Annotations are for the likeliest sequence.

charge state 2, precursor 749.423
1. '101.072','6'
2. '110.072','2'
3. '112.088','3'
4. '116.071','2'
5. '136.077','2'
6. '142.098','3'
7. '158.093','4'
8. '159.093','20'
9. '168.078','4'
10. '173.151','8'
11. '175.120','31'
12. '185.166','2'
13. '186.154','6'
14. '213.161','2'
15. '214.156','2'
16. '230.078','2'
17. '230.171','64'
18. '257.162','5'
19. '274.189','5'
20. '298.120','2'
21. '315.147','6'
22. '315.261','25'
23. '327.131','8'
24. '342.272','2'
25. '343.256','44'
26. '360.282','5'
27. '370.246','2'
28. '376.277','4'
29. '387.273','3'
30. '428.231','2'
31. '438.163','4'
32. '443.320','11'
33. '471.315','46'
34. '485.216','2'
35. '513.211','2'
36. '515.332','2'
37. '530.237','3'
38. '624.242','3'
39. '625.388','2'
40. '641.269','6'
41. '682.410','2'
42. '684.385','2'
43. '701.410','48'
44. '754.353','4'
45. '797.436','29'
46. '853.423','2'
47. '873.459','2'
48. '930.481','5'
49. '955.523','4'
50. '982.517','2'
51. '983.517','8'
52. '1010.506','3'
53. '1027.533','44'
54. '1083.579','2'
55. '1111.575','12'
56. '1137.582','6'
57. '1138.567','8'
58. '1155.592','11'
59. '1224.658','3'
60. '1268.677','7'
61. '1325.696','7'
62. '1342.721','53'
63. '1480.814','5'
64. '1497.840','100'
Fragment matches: y1+ = 175.120 | y2+ = 274.189 | y3+ = 387.273 | y4+ = 515.332 | y5+ = 701.410 | y7+ = 873.459 | y8+ = 930.481 | y9+ = 1027.533 | y10+ = 1155.592 | b1+ = 343.256 | b2+ = 471.315 | b4+ = 625.388 | b5+ = 682.410 | b6+ = 797.436 | b7+ = 983.517 | b8+ = 1111.575 | b9+ = 1224.658 | y1-NH3+ = 158.093 | y2-NH3+ = 257.162 | y3-NH3+ = 370.246 | y5-NH3+ = 684.385 | y7-H2O++ = 428.231 | y9-NH3+ = 1010.506 | y10-H2O+ = 1137.582 | y10-NH3+ = 1138.567 | a1+ = 315.261 | a2+ = 443.320 | a7+ = 955.523 | a8+ = 1083.579 | parent+ = 1497.840 | int. IV-CO = 185.166 | int. IV = 213.161 | int. GGD = 230.078 | int. WQ = 315.147 | int. PGGD = 327.131 | int. PGGDW = 513.211 | int. PGGDWQ = 641.269 | imm Q = 101.072 | imm R-NH3 = 112.088 | imm W = 159.093 | intact tag = 230.171
Candidate sequences:
1. [+229.1629]-LQPGGDWQIVR, 0.99
Mods: a TMT 6/10/11-plex tag on the N-terminus
Monoisotopic mass: 1496.8303 Da
Intensity explained: 82%
From protein: Pyridoxine/pyridoxamine 5'-phosphate oxidase (pdxH, Q0K7Z0)
Taxon: Cupriavidus necator
Precursor neutral mass: 1496.831 Da
Order taken from the database: none

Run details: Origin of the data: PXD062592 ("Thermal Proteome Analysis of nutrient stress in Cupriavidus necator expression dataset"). The biological source of the sample is Cupriavidus necator H16. Experimental condition: strain: H16; material: cells. enzyme=trypsin. The spectra were recorded on Q Exactive. The software merged each recognised isotope cluster into one peak at charge 1.